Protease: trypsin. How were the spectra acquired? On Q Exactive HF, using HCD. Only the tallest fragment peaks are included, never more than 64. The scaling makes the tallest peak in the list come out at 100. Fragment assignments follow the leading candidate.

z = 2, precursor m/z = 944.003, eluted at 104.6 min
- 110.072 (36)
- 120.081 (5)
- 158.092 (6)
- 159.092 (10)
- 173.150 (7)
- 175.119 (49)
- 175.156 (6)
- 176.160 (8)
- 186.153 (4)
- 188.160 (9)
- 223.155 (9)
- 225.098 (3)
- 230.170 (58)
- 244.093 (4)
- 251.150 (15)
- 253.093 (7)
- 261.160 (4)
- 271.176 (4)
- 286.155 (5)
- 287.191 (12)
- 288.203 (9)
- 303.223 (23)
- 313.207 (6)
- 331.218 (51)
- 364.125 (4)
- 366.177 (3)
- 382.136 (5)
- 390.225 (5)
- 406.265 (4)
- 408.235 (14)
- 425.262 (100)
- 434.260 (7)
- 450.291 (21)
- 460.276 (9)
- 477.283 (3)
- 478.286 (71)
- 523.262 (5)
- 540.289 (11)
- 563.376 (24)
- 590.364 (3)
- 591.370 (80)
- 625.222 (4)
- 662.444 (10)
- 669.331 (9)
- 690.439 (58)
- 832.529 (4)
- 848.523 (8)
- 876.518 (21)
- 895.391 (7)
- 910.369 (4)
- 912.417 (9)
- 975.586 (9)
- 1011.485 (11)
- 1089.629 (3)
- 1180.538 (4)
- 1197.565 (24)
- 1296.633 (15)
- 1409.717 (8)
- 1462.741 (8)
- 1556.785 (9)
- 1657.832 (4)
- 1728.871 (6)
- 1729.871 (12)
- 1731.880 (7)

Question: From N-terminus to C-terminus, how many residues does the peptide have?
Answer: It has 13 residues.

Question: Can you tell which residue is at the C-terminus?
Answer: Arginine [R].

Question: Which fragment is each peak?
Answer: [(175.119, "y1+"), (288.203, "y2+"), (425.262, "y3+"), (540.289, "y4+"), (669.331, "y5+"), (912.417, "y7+"), (1011.485, "y8+"), (1197.565, "y9+"), (1296.633, "y10+"), (1409.717, "y11+"), (1556.785, "y12+"), (331.218, "b1+"), (478.286, "b2+"), (591.370, "b3+"), (690.439, "b4+"), (876.518, "b5+"), (975.586, "b6+"), (1089.629, "b7+"), (1462.741, "b10+"), (158.092, "y1-NH3+"), (271.176, "y2-NH3+"), (408.235, "y3-NH3+"), (523.262, "y4-NH3+"), (895.391, "y7-NH3+"), (1180.538, "y9-NH3+"), (460.276, "b2-H2O+"), (303.223, "a1+"), (450.291, "a2+"), (563.376, "a3+"), (662.444, "a4+"), (848.523, "a5+"), (223.155, "internal-HL-CO"), (225.098, "internal-DH-CO"), (244.093, "internal-NE"), (251.150, "internal-HL"), (253.093, "internal-DH"), (261.160, "internal-FL"), (286.155, "internal-VW"), (364.125, "internal-EDH-H2O"), (366.177, "internal-DHL"), (382.136, "internal-EDH"), (110.072, "immonium H"), (120.081, "immonium F"), (159.092, "immonium W"), (230.170, "intact tag")]

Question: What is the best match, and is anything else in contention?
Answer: {"(+229.16)-TFLVWVNEEDHLR": "99%"}

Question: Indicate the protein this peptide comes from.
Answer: Creatine kinase B-type (CKB, P12277), residues 224 to 236.